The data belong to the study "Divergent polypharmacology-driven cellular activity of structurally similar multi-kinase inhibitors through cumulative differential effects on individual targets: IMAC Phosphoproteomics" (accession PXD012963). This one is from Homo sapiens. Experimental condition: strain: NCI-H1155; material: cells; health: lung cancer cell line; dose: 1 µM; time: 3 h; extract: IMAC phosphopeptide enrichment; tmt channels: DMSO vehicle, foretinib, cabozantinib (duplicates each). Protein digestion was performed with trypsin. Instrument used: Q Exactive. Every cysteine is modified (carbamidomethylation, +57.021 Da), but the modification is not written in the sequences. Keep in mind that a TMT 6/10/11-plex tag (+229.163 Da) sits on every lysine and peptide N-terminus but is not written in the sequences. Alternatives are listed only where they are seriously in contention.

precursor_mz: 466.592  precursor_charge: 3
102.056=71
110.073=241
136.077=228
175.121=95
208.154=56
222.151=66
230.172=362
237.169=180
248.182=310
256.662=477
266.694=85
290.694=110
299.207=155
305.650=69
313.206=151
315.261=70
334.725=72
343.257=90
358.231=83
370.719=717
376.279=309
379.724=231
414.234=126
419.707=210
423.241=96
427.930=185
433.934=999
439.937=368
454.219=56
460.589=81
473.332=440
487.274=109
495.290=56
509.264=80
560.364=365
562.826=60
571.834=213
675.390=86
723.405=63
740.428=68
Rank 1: RGS(ph)IDSPK (confidence 99%)
Calculated monoisotopic mass: 1396.7481 Da; Bonds covered: 6 of 7; Species: Homo sapiens; Order taken from the database: R1-G2
Annotated peaks: 222.151 (b2++), 230.172 (whole tag), 237.169 (y2++), 256.662 (b3-H3PO4++), 305.650 (b3++), 313.206 (b4-H3PO4++), 370.719 (b5-H3PO4++), 376.279 (y1), 414.234 (b6-H3PO4++), 419.707 (b5++), 433.934 (precursor-H3PO4+++), 454.219 (b6-H2O++), 460.589 (precursor-H2O+++), 473.332 (y2), 560.364 (y3), 675.390 (y4), 740.428 (b5-H3PO4)